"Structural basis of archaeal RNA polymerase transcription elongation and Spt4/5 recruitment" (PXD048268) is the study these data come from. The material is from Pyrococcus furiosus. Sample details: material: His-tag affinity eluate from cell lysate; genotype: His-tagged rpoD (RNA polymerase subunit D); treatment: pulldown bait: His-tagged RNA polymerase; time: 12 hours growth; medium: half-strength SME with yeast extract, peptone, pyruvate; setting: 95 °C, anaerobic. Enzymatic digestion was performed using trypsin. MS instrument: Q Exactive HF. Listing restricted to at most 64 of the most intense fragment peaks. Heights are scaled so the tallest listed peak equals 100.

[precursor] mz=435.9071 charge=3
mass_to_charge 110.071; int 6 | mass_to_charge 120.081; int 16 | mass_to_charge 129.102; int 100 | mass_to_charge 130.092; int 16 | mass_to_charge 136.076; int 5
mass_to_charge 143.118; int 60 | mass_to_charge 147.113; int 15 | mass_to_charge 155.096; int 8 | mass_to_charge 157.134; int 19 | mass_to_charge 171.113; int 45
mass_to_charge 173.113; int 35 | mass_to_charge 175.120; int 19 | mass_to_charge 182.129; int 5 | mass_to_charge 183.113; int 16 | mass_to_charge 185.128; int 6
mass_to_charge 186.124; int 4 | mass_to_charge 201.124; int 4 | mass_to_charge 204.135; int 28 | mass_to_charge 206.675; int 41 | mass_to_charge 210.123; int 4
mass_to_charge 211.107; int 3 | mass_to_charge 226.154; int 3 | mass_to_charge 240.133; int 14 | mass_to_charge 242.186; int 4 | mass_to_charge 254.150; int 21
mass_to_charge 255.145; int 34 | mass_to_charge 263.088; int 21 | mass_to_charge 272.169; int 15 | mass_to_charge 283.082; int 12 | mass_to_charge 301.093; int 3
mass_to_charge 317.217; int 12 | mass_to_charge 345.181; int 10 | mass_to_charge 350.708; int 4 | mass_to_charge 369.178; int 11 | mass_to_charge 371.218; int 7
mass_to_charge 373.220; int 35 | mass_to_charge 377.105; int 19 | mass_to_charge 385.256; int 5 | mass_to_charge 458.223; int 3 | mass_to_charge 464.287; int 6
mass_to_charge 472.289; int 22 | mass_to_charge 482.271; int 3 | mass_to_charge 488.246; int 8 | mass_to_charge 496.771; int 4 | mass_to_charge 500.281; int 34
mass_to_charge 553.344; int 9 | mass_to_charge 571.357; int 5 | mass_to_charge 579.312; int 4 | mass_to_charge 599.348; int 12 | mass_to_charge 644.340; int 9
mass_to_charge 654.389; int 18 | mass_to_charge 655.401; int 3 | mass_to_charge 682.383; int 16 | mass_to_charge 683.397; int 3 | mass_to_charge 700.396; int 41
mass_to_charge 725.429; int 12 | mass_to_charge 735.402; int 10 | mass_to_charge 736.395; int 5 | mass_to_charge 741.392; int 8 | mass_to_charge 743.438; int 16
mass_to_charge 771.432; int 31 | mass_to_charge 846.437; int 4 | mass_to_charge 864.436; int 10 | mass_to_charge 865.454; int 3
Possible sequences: {"LAEKEGVDFLGK": "probable, 90%"}
PTMs: none
Molecular formula: C59H96N14O19
Monoisotopic mass: 1304.6976 Da
Precursor mass error: +1.4 ppm
Matched intensity: 24%
Bonds covered: 9 of 11
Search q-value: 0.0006
Taxon: Pyrococcus furiosus
Observed mass: 1304.699 Da
Order not shown by the fragments: L1-A2, G6-V7
Assigned peaks: immonium F at 120.081 | y1-H2O at 129.102 | y1 at 147.113 | a2 at 157.134 | b2 at 185.128 | y2-H2O at 186.124 | y2 at 204.135 | y3 at 317.217 | y4 at 464.287 | y9 2+ at 496.771 | y5 at 579.312 | y7 at 735.402 | y8-H2O at 846.437 | y8 at 864.436